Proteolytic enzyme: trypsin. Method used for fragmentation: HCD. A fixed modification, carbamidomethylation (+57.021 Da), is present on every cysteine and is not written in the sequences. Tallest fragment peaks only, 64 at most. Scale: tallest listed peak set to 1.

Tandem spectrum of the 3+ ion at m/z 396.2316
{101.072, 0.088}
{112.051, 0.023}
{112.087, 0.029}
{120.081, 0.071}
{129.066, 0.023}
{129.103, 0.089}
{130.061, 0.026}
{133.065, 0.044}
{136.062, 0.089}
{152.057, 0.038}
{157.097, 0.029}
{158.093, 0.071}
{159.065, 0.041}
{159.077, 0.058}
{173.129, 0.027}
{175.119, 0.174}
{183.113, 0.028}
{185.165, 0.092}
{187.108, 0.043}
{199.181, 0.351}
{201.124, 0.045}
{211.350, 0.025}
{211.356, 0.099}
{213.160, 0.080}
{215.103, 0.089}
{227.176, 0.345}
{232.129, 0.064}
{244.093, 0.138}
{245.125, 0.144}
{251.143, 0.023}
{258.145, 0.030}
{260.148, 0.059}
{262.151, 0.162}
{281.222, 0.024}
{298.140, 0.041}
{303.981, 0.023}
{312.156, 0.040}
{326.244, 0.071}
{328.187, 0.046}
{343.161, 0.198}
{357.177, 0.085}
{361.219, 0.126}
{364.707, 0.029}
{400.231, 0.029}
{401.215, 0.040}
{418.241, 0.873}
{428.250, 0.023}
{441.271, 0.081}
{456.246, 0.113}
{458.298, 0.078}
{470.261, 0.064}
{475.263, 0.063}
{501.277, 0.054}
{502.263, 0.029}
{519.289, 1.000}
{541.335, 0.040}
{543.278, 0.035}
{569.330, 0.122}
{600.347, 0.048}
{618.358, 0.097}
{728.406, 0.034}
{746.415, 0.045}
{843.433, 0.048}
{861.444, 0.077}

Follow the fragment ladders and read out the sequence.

The precursor at m/z 396.2316, charge 3+, has a neutral mass of 1185.673 Da.

Stepping through the y ions from the C-terminus, beginning from water plus a proton (19.018):
y1 175.119: +156.101 = R
y2 262.151: +87.032 = S
y3 361.219: +99.068 = V
y4 418.241: +57.022 = G
y5 519.289: +101.048 = T
y6 618.358: +99.069 = V
y7 746.415: +128.057 = Q
y8 861.444: +115.029 = D
From the final y ion to the whole peptide (MH+): 325.24 = an unresolved gap

b ions read from the N-terminal end; the starting point is a proton (1.007):
b2 227.176: +226.169 = a gap consistent with L/I + L/I
b3 326.244: +99.068 = V
b4 441.271: +115.027 = D
b5 569.330: +128.059 = Q

These singly charged ions give only part of the sequence: [226.169 Da]VDQVTGVSR.

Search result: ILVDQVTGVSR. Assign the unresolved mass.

226.169 Da is IL, whose residues add up to 226.168.
Peptide mass: 1185.672 Da (calculated).

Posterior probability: 99%
Interpreted peaks: Imm-Q = 101.072, Imm-R-NH3 = 112.087, internal GV-CO = 129.103, internal GV = 157.097, y1-NH3 = 158.093, internal TG = 159.077, internal VT-CO = 173.129, y1 = 175.119, internal VT-H2O = 183.113, internal LV-CO = 185.165, internal VS = 187.108, a2 = 199.181, internal VT = 201.124, internal LV = 213.160, internal VD = 215.103, b2 = 227.176, internal DQ = 244.093, y2-NH3 = 245.125, y5-H2O^2 = 251.143, internal VTG = 258.145, y5^2 = 260.148, y2 = 262.151, b3 = 326.244, internal LVD = 328.187, internal VDQ = 343.161, y3 = 361.219, y7-H2O^2 = 364.707, y4-H2O = 400.231, y4-NH3 = 401.215, y4 = 418.241, b4 = 441.271, internal LVDQ = 456.246, y5-H2O = 501.277, y5-NH3 = 502.263, y5 = 519.289, a5 = 541.335, b5 = 569.330, y6-H2O = 600.347, y6 = 618.358, y7-H2O = 728.406, y7 = 746.415, y8-H2O = 843.433, y8 = 861.444